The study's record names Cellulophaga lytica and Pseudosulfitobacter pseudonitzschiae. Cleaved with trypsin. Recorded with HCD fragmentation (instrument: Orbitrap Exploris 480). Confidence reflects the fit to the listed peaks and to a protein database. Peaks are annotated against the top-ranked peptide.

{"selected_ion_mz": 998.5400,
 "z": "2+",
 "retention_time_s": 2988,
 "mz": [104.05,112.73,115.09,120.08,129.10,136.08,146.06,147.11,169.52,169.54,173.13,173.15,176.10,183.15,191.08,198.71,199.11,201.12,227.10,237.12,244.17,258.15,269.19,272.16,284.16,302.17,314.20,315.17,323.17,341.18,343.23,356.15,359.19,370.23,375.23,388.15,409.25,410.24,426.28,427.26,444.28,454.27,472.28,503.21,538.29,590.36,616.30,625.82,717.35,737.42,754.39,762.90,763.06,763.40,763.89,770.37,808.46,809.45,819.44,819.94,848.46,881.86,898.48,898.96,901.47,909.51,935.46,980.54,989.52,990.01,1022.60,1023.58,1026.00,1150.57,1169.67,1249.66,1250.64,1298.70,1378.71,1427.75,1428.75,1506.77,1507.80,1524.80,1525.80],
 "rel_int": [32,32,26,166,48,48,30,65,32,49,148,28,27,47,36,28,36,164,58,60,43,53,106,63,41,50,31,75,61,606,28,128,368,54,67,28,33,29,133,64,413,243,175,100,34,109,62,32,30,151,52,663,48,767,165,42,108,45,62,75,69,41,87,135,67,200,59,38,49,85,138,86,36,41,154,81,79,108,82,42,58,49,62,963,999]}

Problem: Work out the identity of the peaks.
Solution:
mz,ion
147.11,y1 +K
375.23,y3 +VE
590.36,y5 +SK
737.42,y6 +F
808.46,y7 +A
909.51,y8 +T
1022.60,y9 +L
1169.67,y10 +F
1298.70,y11 +E
1427.75,y12 +E
1524.80,y13 +P
762.90,y13^2+
819.44,y14^2+ +L
898.48,y16^2+ +TG
201.12,b2 +SL
302.17,b3 +T
359.19,b4 +G
472.28,b5 +L
129.10,y1-H2O
258.15,y2-H2O
754.39,y13-NH3^2+
284.16,b3-H2O
341.18,b4-H2O
454.27,b5-H2O
173.13,a2
444.28,a5
199.11,int. PE-CO
227.10,int. PE
272.16,int. LTG
356.15,int. PEE
503.21,int. PEEF
616.30,int. PEEFL
120.08,immonium F
763.40,y13^2+ iso1
819.94,y14^2+ iso1
1428.75,y12 iso1
1525.80,y13 iso1

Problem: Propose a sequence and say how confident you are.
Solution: SLTGLPEEFLTAFSKVEK (confidence 0.99)

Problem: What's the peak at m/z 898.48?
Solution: m/z 898.48 corresponds to y16^2+, i.e. the last 16 residues (TGLPEEFLTAFSKVEK), charge 2+.

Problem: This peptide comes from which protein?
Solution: Thioesterase-like protein (Celly_1060, F0RET4, Cellulophaga lytica), residues 118 to 135.

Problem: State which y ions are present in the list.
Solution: y1, y3, y5, y6, y7, y8, y9, y10, y11, y12, y13, y14 and y16.